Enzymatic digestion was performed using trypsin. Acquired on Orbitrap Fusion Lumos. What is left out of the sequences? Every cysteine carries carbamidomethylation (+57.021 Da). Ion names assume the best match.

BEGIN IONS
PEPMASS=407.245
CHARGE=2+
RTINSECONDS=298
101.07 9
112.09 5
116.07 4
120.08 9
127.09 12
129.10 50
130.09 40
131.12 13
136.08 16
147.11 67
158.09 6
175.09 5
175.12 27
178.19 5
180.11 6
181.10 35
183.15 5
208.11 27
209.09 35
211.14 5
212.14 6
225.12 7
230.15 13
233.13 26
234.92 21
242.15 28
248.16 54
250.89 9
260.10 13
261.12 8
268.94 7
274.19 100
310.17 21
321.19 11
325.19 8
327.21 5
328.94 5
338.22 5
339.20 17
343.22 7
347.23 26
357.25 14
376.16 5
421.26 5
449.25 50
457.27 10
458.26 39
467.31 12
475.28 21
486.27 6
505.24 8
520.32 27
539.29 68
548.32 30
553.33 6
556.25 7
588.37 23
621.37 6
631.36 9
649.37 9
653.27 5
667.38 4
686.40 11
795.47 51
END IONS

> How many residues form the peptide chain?
Residue count: 7.

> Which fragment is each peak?
147.11 y1 +K, 248.16 y2 +T, 347.23 y3 +V, 475.28 y4 +Q, 588.37 y5 +L, 343.22 y6²⁺ +P, 339.20 b3 +QPL, 667.38 b6 +QVT, 129.10 y1-H2O, 130.09 y1-NH3, 230.15 y2-H2O, 457.27 y4-H2O, 458.26 y4-NH3, 208.11 b2-H2O, 209.09 b2-NH3, 321.19 b3-H2O, 449.25 b4-H2O, 548.32 b5-H2O, 649.37 b6-H2O, 101.07 a1, 183.15 internal PL-CO, 211.14 internal PL, 242.15 internal LQ

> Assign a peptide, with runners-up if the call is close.
QPLQVTK
Reliability: very high, 99%